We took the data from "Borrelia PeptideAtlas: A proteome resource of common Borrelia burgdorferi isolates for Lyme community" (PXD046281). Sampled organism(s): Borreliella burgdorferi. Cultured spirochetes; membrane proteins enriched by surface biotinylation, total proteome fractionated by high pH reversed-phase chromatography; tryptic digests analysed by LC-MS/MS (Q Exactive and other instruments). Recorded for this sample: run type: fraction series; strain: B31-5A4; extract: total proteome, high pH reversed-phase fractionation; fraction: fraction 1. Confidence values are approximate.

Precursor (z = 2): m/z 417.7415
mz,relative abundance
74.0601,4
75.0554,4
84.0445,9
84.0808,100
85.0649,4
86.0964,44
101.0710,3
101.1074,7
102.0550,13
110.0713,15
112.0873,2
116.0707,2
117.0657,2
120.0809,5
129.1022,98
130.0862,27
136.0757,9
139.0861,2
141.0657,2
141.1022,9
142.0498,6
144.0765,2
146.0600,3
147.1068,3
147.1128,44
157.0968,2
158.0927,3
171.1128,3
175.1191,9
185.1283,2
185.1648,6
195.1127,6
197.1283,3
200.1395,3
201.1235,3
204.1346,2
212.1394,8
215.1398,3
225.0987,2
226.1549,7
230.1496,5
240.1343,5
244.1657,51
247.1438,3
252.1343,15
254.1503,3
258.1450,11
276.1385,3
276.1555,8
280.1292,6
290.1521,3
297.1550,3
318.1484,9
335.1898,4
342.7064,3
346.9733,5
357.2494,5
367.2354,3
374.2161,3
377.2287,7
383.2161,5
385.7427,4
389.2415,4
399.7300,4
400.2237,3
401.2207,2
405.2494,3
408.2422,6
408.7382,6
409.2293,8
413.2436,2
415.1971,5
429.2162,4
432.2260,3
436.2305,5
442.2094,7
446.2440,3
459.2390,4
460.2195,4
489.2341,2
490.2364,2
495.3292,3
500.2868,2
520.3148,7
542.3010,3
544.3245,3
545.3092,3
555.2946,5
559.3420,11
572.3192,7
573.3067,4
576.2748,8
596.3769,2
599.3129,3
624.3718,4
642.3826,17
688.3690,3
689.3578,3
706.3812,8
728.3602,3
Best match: KM[Oxidation]GLLEK
Conf.: 99%
PTMs: oxidation on M2
Molecular formula: C36H67N9O11S
Share of listed intensity explained: 55%
Cleavages seen: 5 of 6
Measured neutral mass: 833.468 Da
Stretches of unproven order: G3-L4
Peak assignments: imm E-H2O at 84.0445; imm K-NH3 at 84.0808; imm L/I at 86.0964; a1 at 101.1074; imm E at 102.0550; y1-H2O at 129.1022; y1-NH3 at 130.0862; y1 at 147.1128; b2-CH4SO at 212.1394; y2-H2O at 258.1450; b2 at 276.1385; y2 at 276.1555; internal-M[Oxidation]GL at 318.1484; precursor-CH4SO^2+ at 385.7427; y3 at 389.2415; precursor-H2O^2+ at 408.7382; precursor-NH3^2+ at 409.2293; internal-GLLE at 413.2436; b4-NH3 at 429.2162; b4 at 446.2440; b5-CH4SO at 495.3292; b5-NH3 at 542.3010; b6-CH4SO at 624.3718; y6-CH4SO at 642.3826; b6 at 688.3690; y6-NH3 at 689.3578; y6 at 706.3812